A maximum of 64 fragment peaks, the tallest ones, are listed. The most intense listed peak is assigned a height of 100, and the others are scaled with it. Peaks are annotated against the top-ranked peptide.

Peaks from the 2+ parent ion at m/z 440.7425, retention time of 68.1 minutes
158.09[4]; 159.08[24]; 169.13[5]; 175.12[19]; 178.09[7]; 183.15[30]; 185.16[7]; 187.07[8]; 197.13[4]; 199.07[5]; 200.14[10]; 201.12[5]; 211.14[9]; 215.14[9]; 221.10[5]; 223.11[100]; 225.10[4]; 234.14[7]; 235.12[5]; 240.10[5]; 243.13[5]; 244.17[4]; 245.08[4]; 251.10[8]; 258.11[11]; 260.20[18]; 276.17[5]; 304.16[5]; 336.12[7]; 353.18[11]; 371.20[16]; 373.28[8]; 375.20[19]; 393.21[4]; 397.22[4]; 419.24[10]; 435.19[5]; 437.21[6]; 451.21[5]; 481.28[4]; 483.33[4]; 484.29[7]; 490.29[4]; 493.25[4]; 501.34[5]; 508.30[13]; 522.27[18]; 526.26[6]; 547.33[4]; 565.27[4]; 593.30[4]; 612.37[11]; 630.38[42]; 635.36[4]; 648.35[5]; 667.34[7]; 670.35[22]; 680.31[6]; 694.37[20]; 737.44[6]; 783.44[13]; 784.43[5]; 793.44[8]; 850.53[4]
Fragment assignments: 260.20 is y2 | 373.28 is y3 | 501.34 is y4 | 630.38 is y5 | 793.44 is y6 | 251.10 is b2 | 483.33 is y4-H2O | 612.37 is y5-H2O | 223.11 is a2
Best match: SYEQLLK (confidence 98%)
Elemental formula: C40H65N9O13 | Calculated monoisotopic mass: 879.4702 Da | Precursor mass error: +0.3 ppm | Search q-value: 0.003 | Taxon: Aquifex aeolicus | Neutral mass: 879.470 Da | Termini: one end was not made by the enzyme

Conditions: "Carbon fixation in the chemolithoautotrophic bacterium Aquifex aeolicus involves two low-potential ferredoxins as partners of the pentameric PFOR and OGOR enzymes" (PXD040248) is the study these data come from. The sample was taken from Aquifex aeolicus. The sample: strain: VF5; material: cells; medium: SME mineral medium with thiosulfate under H2/CO2; time: late exponential phase; extract: total protein extract (5% SDS), S-Trap digestion. Proteins were subjected to digestion with trypsin. Instrument used: Q Exactive. Fragmentation used: HCD.